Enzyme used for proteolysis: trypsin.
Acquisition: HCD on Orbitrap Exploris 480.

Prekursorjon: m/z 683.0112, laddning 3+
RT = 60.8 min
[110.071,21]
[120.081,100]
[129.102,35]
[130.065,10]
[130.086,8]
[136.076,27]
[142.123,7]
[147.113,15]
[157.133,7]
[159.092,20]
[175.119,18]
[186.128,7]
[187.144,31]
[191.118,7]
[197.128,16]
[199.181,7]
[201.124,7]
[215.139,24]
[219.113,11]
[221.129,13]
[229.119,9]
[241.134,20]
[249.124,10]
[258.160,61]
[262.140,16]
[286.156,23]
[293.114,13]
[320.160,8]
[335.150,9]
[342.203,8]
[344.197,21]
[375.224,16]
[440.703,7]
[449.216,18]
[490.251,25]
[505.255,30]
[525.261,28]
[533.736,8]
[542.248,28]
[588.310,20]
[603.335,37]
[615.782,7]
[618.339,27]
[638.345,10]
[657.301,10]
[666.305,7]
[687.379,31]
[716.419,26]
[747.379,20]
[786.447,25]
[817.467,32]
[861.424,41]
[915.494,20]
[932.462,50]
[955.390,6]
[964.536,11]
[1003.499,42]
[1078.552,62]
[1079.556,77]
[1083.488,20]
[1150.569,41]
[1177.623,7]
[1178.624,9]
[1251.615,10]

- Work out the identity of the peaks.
  110.071 imm H | 120.081 b3-H2O^2+ | 129.102 y1-H2O | 130.086 y1-NH3 | 147.113 y1 | 262.140 y2 | 342.203 internal IID | 375.224 y3 | 440.703 b9-NH3^2+ | 449.216 b9^2+ | 490.251 y4 | 525.261 b5 | 533.736 b11-NH3^2+ | 542.248 b11^2+ | 603.335 y5 | 615.782 b12^2+ | 638.345 b6 | 657.301 b13-H2O^2+ | 666.305 b13^2+ | 716.419 y6 | 817.467 y7 | 964.536 y8 | 1079.556 y9 | 1083.488 b11

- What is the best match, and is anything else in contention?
  KGAMHIGSDADFTIIDLDK
Assignment confidence: 0.99
Probable second peptide in the scan: WVYEVVAENVR, charge 2, m/z 682.35; its peaks: 175.119 y1 | 286.156 b2 | 588.310 y5 | 687.379 y6 | 786.447 y7 | 915.494 y8 | 1078.552 y9 | 1177.623 y10